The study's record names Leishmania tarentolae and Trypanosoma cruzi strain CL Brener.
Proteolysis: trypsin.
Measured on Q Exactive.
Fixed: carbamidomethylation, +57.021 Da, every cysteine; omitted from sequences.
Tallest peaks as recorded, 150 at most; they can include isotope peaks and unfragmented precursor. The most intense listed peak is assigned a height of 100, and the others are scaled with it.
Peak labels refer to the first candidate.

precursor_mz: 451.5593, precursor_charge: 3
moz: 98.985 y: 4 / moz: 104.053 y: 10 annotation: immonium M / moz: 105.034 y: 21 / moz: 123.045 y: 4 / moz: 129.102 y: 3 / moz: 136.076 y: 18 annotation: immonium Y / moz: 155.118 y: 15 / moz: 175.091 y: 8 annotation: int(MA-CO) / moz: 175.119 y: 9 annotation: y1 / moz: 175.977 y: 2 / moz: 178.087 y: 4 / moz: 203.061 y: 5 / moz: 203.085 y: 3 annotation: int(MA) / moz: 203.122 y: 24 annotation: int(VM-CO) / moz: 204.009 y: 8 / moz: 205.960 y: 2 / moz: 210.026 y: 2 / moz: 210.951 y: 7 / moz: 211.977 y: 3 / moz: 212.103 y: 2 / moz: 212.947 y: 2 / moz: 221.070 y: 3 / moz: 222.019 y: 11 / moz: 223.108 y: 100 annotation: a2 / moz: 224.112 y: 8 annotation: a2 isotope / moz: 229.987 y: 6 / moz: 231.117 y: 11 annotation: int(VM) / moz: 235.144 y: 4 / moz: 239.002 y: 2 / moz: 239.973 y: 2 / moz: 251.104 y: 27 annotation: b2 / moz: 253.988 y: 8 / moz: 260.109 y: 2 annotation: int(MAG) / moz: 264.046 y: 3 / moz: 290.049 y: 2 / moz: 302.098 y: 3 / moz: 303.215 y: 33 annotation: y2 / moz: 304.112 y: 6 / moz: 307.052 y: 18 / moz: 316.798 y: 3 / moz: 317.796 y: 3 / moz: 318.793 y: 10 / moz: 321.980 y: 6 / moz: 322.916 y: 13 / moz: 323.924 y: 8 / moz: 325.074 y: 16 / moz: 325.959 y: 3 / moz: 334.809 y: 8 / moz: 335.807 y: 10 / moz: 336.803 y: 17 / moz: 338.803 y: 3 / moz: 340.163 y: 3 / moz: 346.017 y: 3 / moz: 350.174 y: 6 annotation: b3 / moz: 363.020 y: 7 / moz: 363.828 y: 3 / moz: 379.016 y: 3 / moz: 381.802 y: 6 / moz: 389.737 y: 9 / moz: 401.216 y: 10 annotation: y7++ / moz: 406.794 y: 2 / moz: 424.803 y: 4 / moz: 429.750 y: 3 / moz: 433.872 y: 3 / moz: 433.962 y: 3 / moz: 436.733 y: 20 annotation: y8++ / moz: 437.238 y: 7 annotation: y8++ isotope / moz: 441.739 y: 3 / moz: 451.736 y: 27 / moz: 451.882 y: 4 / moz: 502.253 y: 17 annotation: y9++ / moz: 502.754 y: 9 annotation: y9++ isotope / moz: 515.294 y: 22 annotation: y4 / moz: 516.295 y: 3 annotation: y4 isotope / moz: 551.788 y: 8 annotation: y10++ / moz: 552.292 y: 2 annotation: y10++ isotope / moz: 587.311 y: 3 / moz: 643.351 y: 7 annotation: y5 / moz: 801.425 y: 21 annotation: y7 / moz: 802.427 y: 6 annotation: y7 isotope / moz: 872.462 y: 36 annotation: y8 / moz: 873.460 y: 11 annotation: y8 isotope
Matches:
  SYVMAGTQPDKR - 0.99
Calculated monoisotopic mass: 1351.6554 Da
Precursor mass error: +0.5 ppm
Intensity explained: 56%
Cleavages seen: 8 of 11
Observed mass: 1351.656 Da
Order not fixed by the main ion series: S1-Y2, G6-T7, P9-D10